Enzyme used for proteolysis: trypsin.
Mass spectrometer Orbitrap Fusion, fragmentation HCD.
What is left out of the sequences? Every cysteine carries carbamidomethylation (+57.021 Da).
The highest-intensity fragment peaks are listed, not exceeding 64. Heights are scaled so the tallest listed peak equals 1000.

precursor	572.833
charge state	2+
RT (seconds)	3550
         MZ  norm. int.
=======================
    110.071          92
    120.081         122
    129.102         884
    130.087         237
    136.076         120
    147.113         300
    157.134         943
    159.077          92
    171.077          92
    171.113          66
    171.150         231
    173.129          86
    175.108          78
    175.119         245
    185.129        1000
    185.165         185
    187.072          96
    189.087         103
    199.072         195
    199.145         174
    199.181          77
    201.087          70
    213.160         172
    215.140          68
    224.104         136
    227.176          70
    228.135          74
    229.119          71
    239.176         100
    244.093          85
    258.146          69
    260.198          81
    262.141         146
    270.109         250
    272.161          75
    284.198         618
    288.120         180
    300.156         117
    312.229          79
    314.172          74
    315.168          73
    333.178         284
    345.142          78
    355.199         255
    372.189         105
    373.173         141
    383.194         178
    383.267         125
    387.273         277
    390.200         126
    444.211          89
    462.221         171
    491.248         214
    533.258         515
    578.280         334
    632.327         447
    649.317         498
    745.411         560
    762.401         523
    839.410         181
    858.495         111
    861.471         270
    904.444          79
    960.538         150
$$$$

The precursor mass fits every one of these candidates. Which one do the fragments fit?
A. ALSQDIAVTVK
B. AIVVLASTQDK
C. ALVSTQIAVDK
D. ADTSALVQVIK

The answer is B.

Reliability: 0.99
Matched peaks: 129.102 y1-H2O, 130.087 y1-NH3, 147.113 y1, 157.134 a2, 159.077 int AS, 171.077 int ST-H2O, 171.150 int VV-CO, 185.129 b2, 185.165 int IV-CO, 189.087 int ST, 199.145 int VV, 213.160 int IV, 244.093 int QD, 262.141 y2, 272.161 int LAS, 284.198 b3, 312.229 int IVV, 345.142 int TQD, 372.189 y3-H2O, 373.173 y3-NH3, 383.267 b4, 390.200 y3, 491.248 y4, 578.280 y5, 649.317 y6, 762.401 y7, 861.471 y8, 960.538 y9